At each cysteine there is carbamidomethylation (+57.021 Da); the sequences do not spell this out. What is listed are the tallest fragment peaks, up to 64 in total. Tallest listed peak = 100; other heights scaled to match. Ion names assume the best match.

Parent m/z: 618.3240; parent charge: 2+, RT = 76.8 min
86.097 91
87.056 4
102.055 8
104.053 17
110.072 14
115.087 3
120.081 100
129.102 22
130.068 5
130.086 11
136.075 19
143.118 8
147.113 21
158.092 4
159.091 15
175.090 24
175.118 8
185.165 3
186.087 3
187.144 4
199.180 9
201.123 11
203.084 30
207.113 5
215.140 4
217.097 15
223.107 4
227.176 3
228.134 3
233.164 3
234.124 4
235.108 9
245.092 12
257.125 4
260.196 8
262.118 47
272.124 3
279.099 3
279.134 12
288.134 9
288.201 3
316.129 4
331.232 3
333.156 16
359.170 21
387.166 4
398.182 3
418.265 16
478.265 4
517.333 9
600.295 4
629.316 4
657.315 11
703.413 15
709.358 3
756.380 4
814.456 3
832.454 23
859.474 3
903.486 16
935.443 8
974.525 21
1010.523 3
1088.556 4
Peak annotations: [(86.097, "imm L/I"), (87.056, "imm N"), (102.055, "imm E"), (120.081, "imm F"), (129.102, "y_1-H2O"), (130.086, "y_1-NH3"), (147.113, "y_1"), (158.092, "int. NA-CO"), (159.091, "imm W"), (186.087, "int. NA"), (234.124, "a_2"), (245.092, "b_2-NH3"), (257.125, "int. NAA"), (260.196, "y_2"), (262.118, "b_2"), (272.124, "int. AAE"), (316.129, "b_3-NH3"), (331.232, "y_3"), (333.156, "b_3"), (387.166, "b_4-NH3"), (418.265, "y_4"), (517.333, "y_5"), (703.413, "y_6"), (832.454, "y_7"), (903.486, "y_8"), (974.525, "y_9")]
Best candidate: FNAAEWVSAIK, 0.99
PTMs: none; Calculated monoisotopic mass: 1234.6346 Da; Precursor mass error: -1.0 ppm; Explained intensity: 61%; Bonds covered: 9 of 10; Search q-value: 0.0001; Measured neutral mass: 1234.633 Da

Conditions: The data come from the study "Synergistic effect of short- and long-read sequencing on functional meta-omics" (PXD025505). The sample: organism: human gut metagenome; material: feces; clinical group: healthy; extract: protein fraction from sequential DNA/RNA/protein extraction, in-gel tryptic digest. Peptides were produced with trypsin as the protease. MS used: Q Exactive HF.